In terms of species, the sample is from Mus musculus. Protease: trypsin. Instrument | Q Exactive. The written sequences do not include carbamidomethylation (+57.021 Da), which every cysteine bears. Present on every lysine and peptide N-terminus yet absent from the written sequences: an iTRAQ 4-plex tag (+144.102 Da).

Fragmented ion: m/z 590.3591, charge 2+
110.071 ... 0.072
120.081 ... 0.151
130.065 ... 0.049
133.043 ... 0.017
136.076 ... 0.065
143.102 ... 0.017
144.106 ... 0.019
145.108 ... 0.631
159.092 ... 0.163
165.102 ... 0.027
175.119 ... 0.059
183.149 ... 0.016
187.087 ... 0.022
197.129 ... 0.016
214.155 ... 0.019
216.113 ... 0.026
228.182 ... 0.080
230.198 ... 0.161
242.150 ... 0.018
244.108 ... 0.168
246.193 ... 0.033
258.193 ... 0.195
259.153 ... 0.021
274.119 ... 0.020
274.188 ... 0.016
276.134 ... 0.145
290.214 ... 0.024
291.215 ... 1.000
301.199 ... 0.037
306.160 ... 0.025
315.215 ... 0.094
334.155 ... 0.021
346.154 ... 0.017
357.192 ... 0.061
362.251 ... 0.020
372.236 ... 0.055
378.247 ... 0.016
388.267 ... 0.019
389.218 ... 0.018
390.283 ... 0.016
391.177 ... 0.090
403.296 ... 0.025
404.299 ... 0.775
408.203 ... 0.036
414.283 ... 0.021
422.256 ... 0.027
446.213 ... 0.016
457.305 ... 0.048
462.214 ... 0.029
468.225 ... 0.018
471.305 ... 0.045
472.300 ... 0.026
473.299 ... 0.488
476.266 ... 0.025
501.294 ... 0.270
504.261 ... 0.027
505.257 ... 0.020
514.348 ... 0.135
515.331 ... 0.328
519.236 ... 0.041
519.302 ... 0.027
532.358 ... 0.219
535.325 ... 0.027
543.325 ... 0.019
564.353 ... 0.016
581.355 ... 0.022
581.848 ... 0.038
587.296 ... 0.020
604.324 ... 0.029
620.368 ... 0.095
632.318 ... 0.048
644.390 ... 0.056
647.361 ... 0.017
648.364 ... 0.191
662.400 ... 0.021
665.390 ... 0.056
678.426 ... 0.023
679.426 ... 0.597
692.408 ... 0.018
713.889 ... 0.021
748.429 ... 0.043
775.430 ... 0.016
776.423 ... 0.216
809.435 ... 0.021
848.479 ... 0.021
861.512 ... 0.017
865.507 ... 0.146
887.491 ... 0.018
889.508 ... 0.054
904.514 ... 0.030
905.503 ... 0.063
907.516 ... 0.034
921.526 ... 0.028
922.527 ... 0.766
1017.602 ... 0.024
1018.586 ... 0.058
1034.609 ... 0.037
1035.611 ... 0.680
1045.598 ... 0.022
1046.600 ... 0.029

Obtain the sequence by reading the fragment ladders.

The precursor is at m/z 590.3591, its charge is 2+, and its neutral mass is 1178.704 Da.

y ladder from the C-terminus, baseline water + proton = 19.018:
y1 291.215: +272.197 = K(+144.10)
y2 404.299: +113.084 = L/I
y3 532.358: +128.059 = Q
y4 679.426: +147.068 = F
y5 865.507: +186.081 = W
y6 922.527: +57.020 = G
Last y ion to whole peptide (MH+): 257.18 = L/I with the terminal +144.10

Start at 1.007 (a proton) and follow the b series from the N-terminus:
b1 258.193: +257.186 = L/I with the terminal +144.10
b2 315.215: +57.022 = G
b3 501.294: +186.079 = W
b4 648.364: +147.070 = F
b5 776.423: +128.059 = Q
b6 889.508: +113.085 = L/I
Whole peptide (MH+, less water) minus the last b ion: 272.19 = K(+144.10)

With a calculated mass of 1178.706 Da, IGWFQLK is the matched peptide. Telling L from I takes more than these masses.

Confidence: 99%
Peak labels: 120.081 (imm. F) | 145.108 (tag ion) | 159.092 (imm. W) | 214.155 (QL-CO internal) | 216.113 (GW-CO internal) | 230.198 (a1+) | 242.150 (QL internal) | 244.108 (GW internal) | 258.193 (b1+) | 274.188 (y1-NH3+) | 276.134 (FQ internal) | 291.215 (y1+) | 306.160 (WF-CO internal) | 315.215 (b2+) | 334.155 (WF internal) | 389.218 (FQL internal) | 391.177 (GWF internal) | 404.299 (y2+) | 462.214 (WFQ internal) | 473.299 (a3+) | 501.294 (b3+) | 514.348 (y3-H2O+) | 515.331 (y3-NH3+) | 519.236 (GWFQ internal) | 532.358 (y3+) | 581.355 (prec-H2O++) | 581.848 (prec-NH3++) | 620.368 (a4+) | 648.364 (b4+) | 662.400 (y4-NH3+) | 679.426 (y4+) | 748.429 (a5+) | 776.423 (b5+) | 848.479 (y5-NH3+) | 861.512 (a6+) | 865.507 (y5+) | 889.508 (b6+) | 905.503 (y6-NH3+) | 922.527 (y6+)